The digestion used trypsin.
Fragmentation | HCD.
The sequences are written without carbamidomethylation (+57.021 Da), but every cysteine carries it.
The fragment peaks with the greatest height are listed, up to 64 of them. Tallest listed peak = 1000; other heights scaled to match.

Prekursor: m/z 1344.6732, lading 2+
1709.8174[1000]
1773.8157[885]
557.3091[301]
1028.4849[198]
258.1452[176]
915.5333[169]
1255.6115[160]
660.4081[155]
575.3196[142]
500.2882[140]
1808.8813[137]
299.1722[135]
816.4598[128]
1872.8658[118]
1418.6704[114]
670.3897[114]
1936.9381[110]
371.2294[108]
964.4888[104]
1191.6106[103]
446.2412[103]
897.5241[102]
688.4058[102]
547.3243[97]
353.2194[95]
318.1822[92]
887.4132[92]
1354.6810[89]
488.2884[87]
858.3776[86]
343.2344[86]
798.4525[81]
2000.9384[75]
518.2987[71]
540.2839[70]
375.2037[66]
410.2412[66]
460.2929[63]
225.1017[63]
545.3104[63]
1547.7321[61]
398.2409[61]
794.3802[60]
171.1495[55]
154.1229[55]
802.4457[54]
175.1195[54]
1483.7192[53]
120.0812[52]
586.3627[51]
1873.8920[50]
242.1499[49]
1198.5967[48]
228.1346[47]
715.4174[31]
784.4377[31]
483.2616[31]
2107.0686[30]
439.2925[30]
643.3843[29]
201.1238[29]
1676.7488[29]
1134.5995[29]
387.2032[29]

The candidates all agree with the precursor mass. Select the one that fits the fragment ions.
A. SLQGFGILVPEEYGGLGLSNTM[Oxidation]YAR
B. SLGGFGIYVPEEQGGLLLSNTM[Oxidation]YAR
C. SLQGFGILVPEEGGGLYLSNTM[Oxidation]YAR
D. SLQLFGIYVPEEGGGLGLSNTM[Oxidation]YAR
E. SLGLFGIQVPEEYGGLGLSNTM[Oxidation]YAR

Choice E (SLGLFGIQVPEEYGGLGLSNTM[Oxidation]YAR). The matched b and y ions number 14 for A, 4 for B, 11 for C, 6 for D and 20 for E.

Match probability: 0.99
Interpreted peaks: 120.0812: imm. F; 175.1195: y1; 201.1238: b2; 228.1346: int QV; 242.1499: int IQ; 258.1452: b3; 299.1722: int GIQ; 318.1822: int GLF; 343.2344: a4; 353.2194: b4-H2O; 371.2294: b4; 375.2037: int GLFG; 398.2409: int GIQV; 446.2412: int FGIQ; 500.2882: b5-H2O; 518.2987: b5; 547.3243: a6; 557.3091: b6-H2O; 575.3196: b6; 660.4081: a7; 670.3897: b7-H2O; 688.4058: b7; 794.3802: y7-CH4SO; 798.4525: b8-H2O; 816.4598: b8; 858.3776: y7; 887.4132: y16²⁺; 897.5241: b9-H2O; 915.5333: b9; 964.4888: y9-CH4SO; 1028.4849: y9; 1134.5995: y11-CH4SO; 1191.6106: y12-CH4SO; 1198.5967: y11; 1255.6115: y12; 1354.6810: y13-CH4SO; 1418.6704: y13; 1483.7192: y14-CH4SO; 1547.7321: y14; 1676.7488: y15; 1709.8174: y16-CH4SO; 1773.8157: y16; 1808.8813: y17-CH4SO; 1872.8658: y17; 1936.9381: y18-CH4SO; 2000.9384: y18